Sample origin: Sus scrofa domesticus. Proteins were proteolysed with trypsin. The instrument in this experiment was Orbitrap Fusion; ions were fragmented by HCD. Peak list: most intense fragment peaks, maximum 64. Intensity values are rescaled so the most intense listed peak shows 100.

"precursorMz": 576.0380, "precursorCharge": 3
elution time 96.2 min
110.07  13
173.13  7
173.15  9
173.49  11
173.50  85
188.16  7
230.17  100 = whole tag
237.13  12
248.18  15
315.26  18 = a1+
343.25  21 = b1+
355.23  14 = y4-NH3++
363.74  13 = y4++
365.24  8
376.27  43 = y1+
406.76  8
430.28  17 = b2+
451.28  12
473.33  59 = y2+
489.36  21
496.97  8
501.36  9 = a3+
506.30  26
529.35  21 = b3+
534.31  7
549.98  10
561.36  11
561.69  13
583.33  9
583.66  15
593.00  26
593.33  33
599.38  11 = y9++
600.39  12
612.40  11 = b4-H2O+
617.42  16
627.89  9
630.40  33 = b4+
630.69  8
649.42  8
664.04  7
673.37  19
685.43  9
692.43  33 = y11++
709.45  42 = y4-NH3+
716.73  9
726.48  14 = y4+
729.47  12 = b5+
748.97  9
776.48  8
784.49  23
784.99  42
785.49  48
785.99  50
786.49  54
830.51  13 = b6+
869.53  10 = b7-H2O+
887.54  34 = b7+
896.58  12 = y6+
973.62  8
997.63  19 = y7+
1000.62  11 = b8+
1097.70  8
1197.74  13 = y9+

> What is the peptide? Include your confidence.
[TMT6plex]-LSVTVTGIPRPK[TMT6plex] - 99%

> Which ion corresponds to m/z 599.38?
Assignment for m/z 599.38: y9++, i.e. the last 9 residues (TVTGIPRPK), charge 2+.

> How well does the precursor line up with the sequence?
m/z calculated: 576.0379. Resulting error: +0.2 ppm.

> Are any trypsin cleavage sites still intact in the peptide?
Count: 0.